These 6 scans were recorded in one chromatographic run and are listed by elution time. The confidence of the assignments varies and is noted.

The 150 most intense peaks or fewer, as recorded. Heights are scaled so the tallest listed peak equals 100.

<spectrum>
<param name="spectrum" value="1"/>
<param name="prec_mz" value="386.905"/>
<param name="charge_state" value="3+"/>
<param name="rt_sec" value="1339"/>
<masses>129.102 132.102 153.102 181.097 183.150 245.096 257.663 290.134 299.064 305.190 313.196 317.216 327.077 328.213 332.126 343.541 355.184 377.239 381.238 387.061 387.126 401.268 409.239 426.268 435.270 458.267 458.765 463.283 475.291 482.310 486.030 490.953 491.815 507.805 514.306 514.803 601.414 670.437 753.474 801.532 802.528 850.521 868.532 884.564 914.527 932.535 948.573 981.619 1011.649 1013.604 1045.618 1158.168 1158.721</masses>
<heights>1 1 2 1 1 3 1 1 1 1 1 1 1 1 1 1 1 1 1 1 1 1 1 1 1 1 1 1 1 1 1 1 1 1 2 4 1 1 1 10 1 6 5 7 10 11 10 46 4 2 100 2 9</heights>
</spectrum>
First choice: IPM[+15.9949]SIRKGKL
Match confidence: 0.99
Intensity explained: 72%
Peak identities:
132.102,y1
183.150,a2
245.096,internal PM[+15.9949]
317.216,y3
332.126,internal PM[+15.9949]S
401.268,y7^2
514.306,b9^2
514.803,y9-NH3^2
601.414,y5
801.532,y7
802.528,y7 iso1
884.564,y8-CH4SO
948.573,y8
981.619,y9-CH4SO
1045.618,y9

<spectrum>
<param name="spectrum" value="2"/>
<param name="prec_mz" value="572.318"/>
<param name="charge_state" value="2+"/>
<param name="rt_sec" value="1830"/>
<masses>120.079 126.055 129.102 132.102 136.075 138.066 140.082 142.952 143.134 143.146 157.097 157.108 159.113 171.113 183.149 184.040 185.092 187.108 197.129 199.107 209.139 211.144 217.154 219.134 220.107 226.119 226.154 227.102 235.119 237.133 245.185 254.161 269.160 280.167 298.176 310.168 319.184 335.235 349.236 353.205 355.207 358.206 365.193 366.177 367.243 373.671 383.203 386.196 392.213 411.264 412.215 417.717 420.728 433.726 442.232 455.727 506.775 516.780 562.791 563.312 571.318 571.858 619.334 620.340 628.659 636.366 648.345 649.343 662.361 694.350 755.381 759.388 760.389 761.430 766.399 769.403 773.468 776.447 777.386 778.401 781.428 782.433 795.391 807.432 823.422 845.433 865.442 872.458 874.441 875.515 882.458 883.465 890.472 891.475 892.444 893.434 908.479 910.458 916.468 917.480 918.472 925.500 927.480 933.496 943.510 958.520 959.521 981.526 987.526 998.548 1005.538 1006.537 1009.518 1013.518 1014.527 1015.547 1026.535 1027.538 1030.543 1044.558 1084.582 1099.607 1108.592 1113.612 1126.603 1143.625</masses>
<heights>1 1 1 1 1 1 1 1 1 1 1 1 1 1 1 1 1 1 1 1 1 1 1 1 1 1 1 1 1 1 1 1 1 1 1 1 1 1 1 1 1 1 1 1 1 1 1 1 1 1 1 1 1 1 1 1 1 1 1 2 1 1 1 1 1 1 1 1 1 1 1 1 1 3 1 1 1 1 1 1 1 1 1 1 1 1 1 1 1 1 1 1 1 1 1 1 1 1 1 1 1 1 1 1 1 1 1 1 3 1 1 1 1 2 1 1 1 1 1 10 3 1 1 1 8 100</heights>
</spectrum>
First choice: RPEPRFGSVV
Match confidence: 0.90
Intensity explained: 75%
Peak identities:
120.079,F immonium
217.154,y2
237.133,b2-NH3
254.161,b2
310.168,b5-NH3^2
355.207,a3
365.193,b3-H2O
366.177,b3-NH3
383.203,b3
392.213,b6^2
412.215,b7-NH3^2
420.728,b7^2
455.727,b8-NH3^2
563.312,parent-H2O^2
619.334,b5-NH3
620.340,b5-NH3 iso1
636.366,b5
761.430,y7
766.399,b6-NH3
823.422,b7-NH3
872.458,y8-H2O
890.472,y8
891.475,y8 iso1
910.458,b8-NH3
927.480,b8
987.526,y9
998.548,a9
1009.518,b9-NH3
1026.535,b9
1027.538,b9 iso1
1143.625,parent

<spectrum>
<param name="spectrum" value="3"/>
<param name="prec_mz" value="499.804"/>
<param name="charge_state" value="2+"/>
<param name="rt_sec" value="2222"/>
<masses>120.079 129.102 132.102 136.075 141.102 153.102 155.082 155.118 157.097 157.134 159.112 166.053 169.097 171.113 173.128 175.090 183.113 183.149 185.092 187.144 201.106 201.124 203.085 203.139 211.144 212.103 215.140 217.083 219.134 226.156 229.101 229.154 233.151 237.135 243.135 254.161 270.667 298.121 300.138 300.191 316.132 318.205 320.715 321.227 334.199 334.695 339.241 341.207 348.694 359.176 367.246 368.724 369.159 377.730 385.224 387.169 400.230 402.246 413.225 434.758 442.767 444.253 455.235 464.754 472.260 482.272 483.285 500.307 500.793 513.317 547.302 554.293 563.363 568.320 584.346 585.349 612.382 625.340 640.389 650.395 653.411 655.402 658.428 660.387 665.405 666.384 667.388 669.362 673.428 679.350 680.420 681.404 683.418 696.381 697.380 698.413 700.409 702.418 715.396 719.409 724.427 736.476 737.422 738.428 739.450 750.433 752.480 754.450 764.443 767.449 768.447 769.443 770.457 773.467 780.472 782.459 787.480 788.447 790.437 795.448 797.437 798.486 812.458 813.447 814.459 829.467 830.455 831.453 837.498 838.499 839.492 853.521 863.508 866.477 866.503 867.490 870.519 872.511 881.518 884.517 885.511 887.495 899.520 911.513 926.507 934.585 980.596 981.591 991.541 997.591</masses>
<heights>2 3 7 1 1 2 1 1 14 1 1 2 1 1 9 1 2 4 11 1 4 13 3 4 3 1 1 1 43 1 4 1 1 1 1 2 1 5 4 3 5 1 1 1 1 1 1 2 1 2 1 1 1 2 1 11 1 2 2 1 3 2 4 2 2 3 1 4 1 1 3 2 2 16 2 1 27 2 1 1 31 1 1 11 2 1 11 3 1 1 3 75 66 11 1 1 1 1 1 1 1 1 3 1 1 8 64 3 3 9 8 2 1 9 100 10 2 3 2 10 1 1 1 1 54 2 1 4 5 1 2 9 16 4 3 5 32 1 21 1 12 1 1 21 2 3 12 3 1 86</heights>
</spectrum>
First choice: KPRVTTPTV
Match confidence: 0.50
Peak identities:
201.124,y2-H2O
219.134,y2
226.156,b2
665.405,b6-H2O
666.384,b6-NH3
683.418,b6
752.480,a7
780.472,b7
853.521,a8
863.508,b8-H2O
881.518,b8

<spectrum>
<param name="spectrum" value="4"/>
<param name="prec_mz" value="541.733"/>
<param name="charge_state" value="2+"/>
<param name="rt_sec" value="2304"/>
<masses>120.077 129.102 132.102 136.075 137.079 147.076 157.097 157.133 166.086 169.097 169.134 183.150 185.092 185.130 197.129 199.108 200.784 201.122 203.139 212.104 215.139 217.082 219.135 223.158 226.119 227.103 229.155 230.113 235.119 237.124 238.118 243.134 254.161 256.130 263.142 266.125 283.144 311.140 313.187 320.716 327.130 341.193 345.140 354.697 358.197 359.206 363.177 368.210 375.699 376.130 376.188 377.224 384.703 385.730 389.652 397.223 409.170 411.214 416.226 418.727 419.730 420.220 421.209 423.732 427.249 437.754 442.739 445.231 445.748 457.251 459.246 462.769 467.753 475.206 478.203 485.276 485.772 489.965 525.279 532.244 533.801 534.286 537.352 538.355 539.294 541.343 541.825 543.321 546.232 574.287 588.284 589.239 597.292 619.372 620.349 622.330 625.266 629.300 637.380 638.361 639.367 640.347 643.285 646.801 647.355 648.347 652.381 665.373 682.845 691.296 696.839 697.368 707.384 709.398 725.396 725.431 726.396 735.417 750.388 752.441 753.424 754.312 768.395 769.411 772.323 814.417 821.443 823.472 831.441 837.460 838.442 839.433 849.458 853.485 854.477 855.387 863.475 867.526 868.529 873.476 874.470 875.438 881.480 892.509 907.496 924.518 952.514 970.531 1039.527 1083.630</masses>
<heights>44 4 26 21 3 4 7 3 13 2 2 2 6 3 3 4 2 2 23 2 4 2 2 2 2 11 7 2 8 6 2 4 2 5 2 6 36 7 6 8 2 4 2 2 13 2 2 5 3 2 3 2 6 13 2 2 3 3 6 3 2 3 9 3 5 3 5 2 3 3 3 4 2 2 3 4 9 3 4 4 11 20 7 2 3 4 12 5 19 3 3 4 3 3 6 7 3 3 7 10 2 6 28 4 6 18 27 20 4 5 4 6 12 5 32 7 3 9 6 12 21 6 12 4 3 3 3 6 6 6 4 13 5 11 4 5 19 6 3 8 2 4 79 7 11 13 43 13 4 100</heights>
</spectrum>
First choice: FYEPHQDF
Match confidence: 0.65
Peak identities:
136.075,Y immonium
137.079,Y immonium iso1
166.086,y1
283.144,a2
311.140,b2
409.170,y3
546.232,y4
643.285,y5
754.312,y6-H2O
772.323,y6

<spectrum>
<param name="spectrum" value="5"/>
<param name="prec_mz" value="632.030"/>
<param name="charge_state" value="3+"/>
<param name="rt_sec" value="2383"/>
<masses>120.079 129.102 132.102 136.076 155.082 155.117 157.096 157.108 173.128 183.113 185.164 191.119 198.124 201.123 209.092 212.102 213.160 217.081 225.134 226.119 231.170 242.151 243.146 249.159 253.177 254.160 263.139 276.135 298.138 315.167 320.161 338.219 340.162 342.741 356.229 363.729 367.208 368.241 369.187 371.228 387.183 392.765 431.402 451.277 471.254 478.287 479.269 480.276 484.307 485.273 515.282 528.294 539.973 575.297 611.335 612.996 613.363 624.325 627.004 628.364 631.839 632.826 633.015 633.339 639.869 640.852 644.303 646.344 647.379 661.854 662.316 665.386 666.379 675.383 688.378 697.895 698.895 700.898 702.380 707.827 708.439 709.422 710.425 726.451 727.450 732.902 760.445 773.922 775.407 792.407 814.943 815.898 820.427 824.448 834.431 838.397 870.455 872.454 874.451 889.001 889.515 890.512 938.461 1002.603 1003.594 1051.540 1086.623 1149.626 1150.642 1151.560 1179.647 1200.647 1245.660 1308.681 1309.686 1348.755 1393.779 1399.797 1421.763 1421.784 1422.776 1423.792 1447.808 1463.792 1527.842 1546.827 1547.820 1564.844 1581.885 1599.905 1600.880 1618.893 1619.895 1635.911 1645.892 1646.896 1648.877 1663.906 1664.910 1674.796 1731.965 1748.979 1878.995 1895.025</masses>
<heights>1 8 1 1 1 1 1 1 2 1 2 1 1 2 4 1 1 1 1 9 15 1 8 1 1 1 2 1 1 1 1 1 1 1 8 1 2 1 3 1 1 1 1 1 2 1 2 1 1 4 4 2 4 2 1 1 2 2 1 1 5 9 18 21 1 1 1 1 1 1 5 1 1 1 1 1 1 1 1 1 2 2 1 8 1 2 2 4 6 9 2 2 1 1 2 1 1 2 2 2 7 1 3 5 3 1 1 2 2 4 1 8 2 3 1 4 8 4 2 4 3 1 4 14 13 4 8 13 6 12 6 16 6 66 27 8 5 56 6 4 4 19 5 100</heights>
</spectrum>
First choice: NKIEKIYIM[+15.9949]KADTVIV
Match confidence: 0.99
Intensity explained: 43%
Peak identities:
136.076,Y immonium
213.160,y2-H2O
225.134,b2-H2O
226.119,b2-NH3
231.170,y2
243.146,b2
315.167,internal KAD
338.219,b3-H2O
356.229,b3
363.729,b6^2
371.228,internal KIE
485.273,b4
613.363,b5
666.379,b11-NH3^2
708.439,b6-H2O
709.422,b6-NH3
710.425,b6-NH3 iso1
726.451,b6
727.450,b6 iso1
773.922,b13-H2O^2
889.001,b15^2
889.515,b7
890.512,b7 iso1
1002.603,b8
1149.626,b9
1348.755,b11
1399.797,b12-CH4SO
1463.792,b12
1546.827,b13-H2O
1547.820,b13-NH3
1564.844,b13
1599.905,b14-CH4SO
1635.911,a14
1645.892,b14-H2O
1646.896,b14-H2O iso1
1663.906,b14
1664.910,b14 iso1

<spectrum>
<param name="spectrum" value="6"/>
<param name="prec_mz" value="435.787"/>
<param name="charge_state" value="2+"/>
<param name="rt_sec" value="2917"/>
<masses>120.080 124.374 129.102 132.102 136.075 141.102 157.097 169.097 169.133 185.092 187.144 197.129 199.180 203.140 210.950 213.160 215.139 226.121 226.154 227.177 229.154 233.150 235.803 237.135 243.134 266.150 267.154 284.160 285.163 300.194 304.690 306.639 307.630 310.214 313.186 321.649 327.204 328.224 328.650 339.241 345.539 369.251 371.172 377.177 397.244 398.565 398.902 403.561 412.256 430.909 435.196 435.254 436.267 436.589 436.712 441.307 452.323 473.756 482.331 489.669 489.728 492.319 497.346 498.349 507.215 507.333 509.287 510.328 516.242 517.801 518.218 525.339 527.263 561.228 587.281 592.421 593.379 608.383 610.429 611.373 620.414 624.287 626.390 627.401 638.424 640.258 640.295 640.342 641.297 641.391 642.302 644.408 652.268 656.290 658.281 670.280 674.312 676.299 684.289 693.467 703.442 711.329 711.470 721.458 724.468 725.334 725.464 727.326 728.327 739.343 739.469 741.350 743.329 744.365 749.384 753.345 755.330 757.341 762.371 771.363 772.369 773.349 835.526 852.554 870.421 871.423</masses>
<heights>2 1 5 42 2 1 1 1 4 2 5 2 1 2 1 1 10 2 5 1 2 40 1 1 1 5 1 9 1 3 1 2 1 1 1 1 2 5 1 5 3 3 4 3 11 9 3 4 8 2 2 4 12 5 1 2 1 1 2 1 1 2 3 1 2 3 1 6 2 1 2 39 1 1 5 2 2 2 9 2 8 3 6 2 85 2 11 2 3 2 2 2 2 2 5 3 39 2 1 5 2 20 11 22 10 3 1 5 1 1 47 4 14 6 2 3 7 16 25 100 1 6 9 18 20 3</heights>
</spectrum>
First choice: KPSVLLTL
Match confidence: 0.90
Intensity explained: 41%
Peak identities:
132.102,y1
215.139,y2-H2O
226.154,b2
233.150,y2
266.150,internal PSV-H2O
267.154,internal PSV-H2O iso1
284.160,internal PSV
285.163,internal PSV iso1
300.194,internal SVL
313.186,b3
328.224,y3-H2O
397.244,internal PSVL
412.256,b4
441.307,y4-H2O
497.346,a5
498.349,a5 iso1
507.333,b5-H2O
510.328,internal PSVLL
525.339,b5
610.429,a6
611.373,internal PSVLLT
620.414,b6-H2O
638.424,b6
721.458,b7-H2O
739.469,b7

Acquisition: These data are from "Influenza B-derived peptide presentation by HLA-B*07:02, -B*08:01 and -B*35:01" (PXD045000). The sample was sourced from Homo sapiens. Sample conditions: strain: C1R.B*07:02; material: B-lymphoblastoid cells; genotype: transfected with HLA-B*07:02; treatment: uninfected; extract: HLA class I peptides immunopurified with W6/32 antibody; fraction: pool 5. Enzyme: none (no digestion step). Mass spectrometer: Q Exactive.